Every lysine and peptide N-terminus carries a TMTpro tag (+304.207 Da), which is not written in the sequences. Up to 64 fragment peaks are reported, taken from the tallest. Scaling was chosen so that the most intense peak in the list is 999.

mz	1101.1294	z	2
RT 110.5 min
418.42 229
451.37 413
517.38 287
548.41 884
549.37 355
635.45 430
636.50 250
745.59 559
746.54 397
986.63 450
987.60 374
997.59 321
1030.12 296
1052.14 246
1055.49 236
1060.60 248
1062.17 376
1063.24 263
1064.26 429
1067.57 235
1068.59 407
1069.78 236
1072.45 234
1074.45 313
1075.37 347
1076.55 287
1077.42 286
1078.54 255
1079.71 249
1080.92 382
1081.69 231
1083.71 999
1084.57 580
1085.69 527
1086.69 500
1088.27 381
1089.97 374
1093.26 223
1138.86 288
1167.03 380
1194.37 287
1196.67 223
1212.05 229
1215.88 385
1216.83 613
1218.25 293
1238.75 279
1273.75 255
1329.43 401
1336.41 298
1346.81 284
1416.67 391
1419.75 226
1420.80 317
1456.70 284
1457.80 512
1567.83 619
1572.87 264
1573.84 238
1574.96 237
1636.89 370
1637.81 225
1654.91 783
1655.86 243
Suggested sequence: LVIDQIDNGFFSPK
Reliability: confident
Precursor mass error: +2.4 ppm
Cleavages seen: 7 of 13
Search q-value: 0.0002
From protein: Glycogen phosphorylase, liver form (PYGL, P06737)
Position in protein: 741-754
Organism: Homo sapiens
Neutral mass: 2200.244 Da
Marked peaks:
- b1+, 418.42
- y1+, 451.37
- b2+, 517.38
- y2+, 548.41
- y2+ 13C, 549.37
- y3+, 635.45
- b4+, 745.59
- y6+ or b6+, 986.63
- b7-H2O+, 1083.71
- b7-H2O+ 13C, 1084.57
- y8+ or b8+, 1215.88
- b10+, 1419.75
- y10+, 1456.70
- b12-NH3+, 1636.89
- b12-NH3+ 13C, 1637.81

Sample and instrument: Source species: Homo sapiens. Protease for the digest: trypsin. MS instrument: Orbitrap Fusion Lumos | fragmentation: CID. Fragment masses are of low resolution, good to about 0.5 m/z.